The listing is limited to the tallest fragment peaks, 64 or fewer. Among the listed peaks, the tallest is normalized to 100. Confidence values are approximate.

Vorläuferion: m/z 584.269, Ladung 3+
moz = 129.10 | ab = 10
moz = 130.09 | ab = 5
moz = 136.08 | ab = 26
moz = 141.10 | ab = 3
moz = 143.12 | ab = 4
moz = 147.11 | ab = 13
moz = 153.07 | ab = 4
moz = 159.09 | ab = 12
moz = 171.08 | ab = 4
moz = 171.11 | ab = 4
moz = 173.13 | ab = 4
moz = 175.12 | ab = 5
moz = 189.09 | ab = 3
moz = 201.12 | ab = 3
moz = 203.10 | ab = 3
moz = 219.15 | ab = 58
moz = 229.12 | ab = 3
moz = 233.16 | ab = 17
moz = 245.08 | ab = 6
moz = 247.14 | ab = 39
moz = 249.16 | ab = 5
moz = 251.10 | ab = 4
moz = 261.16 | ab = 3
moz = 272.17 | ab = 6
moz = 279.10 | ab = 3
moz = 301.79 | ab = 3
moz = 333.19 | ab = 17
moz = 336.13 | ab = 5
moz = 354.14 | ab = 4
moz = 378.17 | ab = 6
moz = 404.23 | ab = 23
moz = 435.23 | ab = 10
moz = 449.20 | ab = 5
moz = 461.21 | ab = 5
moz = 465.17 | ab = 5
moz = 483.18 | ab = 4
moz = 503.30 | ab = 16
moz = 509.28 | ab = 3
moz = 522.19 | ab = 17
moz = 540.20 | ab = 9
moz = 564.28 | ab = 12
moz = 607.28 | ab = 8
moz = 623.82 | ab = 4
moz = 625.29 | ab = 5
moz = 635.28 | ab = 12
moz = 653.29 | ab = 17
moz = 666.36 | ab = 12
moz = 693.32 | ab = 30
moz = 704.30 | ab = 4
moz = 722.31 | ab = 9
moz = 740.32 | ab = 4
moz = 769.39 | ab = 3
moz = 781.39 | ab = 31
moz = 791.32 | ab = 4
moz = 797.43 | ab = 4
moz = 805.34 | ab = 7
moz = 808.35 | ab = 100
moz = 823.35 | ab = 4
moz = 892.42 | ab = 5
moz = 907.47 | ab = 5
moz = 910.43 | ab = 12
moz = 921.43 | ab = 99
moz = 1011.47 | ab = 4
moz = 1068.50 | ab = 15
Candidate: ESHEGLSTEDYVAWK (99%)
Molecular formula: C77H111N19O28; Theoretical neutral mass: 1749.7846 Da; Explained intensity: 37%; Cleavages seen: 12 of 14; Source protein: Glycogen [starch] synthase (SMACR_06646, A0A8S8ZZL8); Position in protein: 654-668; Protein's organism: Sordaria macrospora; Cleavage: one end was not made by the enzyme; Order not shown by the fragments: E1-H3
Peak labels:
moz = 129.10 | ab = 10 | label = y1-H2O
moz = 130.09 | ab = 5 | label = y1-NH3
moz = 136.08 | ab = 26 | label = imm. Y
moz = 141.10 | ab = 3 | label = ?
moz = 143.12 | ab = 4 | label = ?
moz = 147.11 | ab = 13 | label = y1
moz = 153.07 | ab = 4 | label = ?
moz = 159.09 | ab = 12 | label = imm. W
moz = 171.08 | ab = 4 | label = ?
moz = 171.11 | ab = 4 | label = ?
moz = 173.13 | ab = 4 | label = ?
moz = 175.12 | ab = 5 | label = ?
moz = 189.09 | ab = 3 | label = a2
moz = 201.12 | ab = 3 | label = ?
moz = 203.10 | ab = 3 | label = ?
moz = 219.15 | ab = 58 | label = ?
moz = 229.12 | ab = 3 | label = ?
moz = 233.16 | ab = 17 | label = ?
moz = 245.08 | ab = 6 | label = ?
moz = 247.14 | ab = 39 | label = ?
moz = 249.16 | ab = 5 | label = ?
moz = 251.10 | ab = 4 | label = ?
moz = 261.16 | ab = 3 | label = ?
moz = 272.17 | ab = 6 | label = ?
moz = 279.10 | ab = 3 | label = ?
moz = 301.79 | ab = 3 | label = ?
moz = 333.19 | ab = 17 | label = y2
moz = 336.13 | ab = 5 | label = b3-H2O
moz = 354.14 | ab = 4 | label = b3
moz = 378.17 | ab = 6 | label = internal-DYV
moz = 404.23 | ab = 23 | label = y3
moz = 435.23 | ab = 10 | label = ?
moz = 449.20 | ab = 5 | label = internal-DYVA
moz = 461.21 | ab = 5 | label = ?
moz = 465.17 | ab = 5 | label = b4-H2O
moz = 483.18 | ab = 4 | label = b4
moz = 503.30 | ab = 16 | label = y4
moz = 509.28 | ab = 3 | label = ?
moz = 522.19 | ab = 17 | label = b5-H2O
moz = 540.20 | ab = 9 | label = b5
moz = 564.28 | ab = 12 | label = ?
moz = 607.28 | ab = 8 | label = ?
moz = 623.82 | ab = 4 | label = ?
moz = 625.29 | ab = 5 | label = a6
moz = 635.28 | ab = 12 | label = b6-H2O
moz = 653.29 | ab = 17 | label = b6
moz = 666.36 | ab = 12 | label = y5
moz = 693.32 | ab = 30 | label = ?
moz = 704.30 | ab = 4 | label = ?
moz = 722.31 | ab = 9 | label = b7-H2O
moz = 740.32 | ab = 4 | label = b7
moz = 769.39 | ab = 3 | label = ?
moz = 781.39 | ab = 31 | label = y6
moz = 791.32 | ab = 4 | label = ?
moz = 797.43 | ab = 4 | label = ?
moz = 805.34 | ab = 7 | label = ?
moz = 808.35 | ab = 100 | label = ?
moz = 823.35 | ab = 4 | label = b8-H2O
moz = 892.42 | ab = 5 | label = y7-H2O
moz = 907.47 | ab = 5 | label = ?
moz = 910.43 | ab = 12 | label = y7
moz = 921.43 | ab = 99 | label = ?
moz = 1011.47 | ab = 4 | label = y8
moz = 1068.50 | ab = 15 | label = ?

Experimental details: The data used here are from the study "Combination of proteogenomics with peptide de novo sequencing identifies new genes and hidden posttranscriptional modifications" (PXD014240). Taxonomy: Sordaria macrospora. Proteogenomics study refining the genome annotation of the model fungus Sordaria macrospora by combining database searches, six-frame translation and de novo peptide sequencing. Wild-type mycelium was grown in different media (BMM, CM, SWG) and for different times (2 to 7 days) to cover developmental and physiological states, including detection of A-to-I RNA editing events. Sample details: strain: R19027 (wild type); genotype: wild type; genome: PRJNA391581; material: mycelium; time: 7 days; medium: BMM liquid medium; method: trypsin digestion, pH 8. Digest: trypsin.